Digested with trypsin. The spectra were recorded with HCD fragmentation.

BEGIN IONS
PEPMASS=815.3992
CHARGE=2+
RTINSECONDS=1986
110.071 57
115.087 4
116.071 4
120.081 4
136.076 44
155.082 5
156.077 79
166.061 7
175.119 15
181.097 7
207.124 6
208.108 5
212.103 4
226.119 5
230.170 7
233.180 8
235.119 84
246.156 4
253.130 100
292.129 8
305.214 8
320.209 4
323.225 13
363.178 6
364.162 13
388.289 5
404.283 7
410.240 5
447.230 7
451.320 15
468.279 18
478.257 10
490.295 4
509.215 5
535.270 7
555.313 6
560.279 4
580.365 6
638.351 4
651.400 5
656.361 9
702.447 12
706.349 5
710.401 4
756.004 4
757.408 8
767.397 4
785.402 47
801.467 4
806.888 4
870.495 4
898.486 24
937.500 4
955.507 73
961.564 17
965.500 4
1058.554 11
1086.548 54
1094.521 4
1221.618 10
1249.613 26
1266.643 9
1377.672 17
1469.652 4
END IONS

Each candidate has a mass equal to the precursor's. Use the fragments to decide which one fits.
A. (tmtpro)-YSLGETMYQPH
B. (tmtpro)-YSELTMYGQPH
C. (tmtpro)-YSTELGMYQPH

C

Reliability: 99%
Marked peaks:
| m/z | ion |
|---|---|
| 110.07 | immonium H |
| 136.08 | immonium Y |
| 156.08 | y1 |
| 226.12 | int. QP |
| 235.12 | y2-H2O |
| 253.13 | y2 |
| 292.13 | int. YQ |
| 305.21 | cleaved tag |
| 363.18 | y3-H2O |
| 364.16 | y3-NH3 |
| 468.28 | b1 |
| 555.31 | b2 |
| 638.35 | b3-H2O |
| 656.36 | b3 |
| 757.41 | a4 |
| 767.40 | b4-H2O |
| 785.40 | b4 |
| 806.89 | p-NH3^2 |
| 870.50 | a5 |
| 898.49 | b5 |
| 937.50 | b6-H2O |
| 955.51 | b6 |
| 1058.55 | a7 |
| 1086.55 | b7 |
| 1221.62 | a8 |
| 1249.61 | b8 |
| 1377.67 | b9 |